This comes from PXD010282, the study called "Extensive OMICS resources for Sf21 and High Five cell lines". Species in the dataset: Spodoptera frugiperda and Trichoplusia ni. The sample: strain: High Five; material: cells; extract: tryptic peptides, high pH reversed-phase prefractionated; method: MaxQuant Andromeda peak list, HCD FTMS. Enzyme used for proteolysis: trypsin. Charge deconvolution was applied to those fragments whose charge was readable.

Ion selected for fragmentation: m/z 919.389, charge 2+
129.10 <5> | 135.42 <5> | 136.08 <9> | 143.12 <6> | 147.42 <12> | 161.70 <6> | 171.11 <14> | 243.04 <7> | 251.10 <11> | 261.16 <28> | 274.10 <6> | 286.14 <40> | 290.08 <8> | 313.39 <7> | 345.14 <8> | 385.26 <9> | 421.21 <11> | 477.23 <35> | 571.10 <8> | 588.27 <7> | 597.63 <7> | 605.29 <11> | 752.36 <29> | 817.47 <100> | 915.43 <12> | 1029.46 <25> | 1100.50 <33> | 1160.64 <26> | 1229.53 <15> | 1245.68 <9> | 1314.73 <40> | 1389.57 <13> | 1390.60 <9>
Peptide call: VADYC[Carbamidomethyl]EANYFQSENK - firm
Explained intensity: 50%; Backbone bonds with an ion: 10 of 14; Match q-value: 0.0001; Order not fixed by the main ion series: V1-A2, C5-E6, S12-E13, N14-K15
Annotation:
129.10  y1-H2O
136.08  Imm-Y
143.12  a2
171.11  b2
261.16  y2
286.14  b3
290.08  int. C[Carbamidomethyl]E
345.14  int. QSE
477.23  y4
588.27  y5-NH3
605.29  y5
752.36  y6
915.43  y7
1029.46  y8
1100.50  y9
1389.57  y11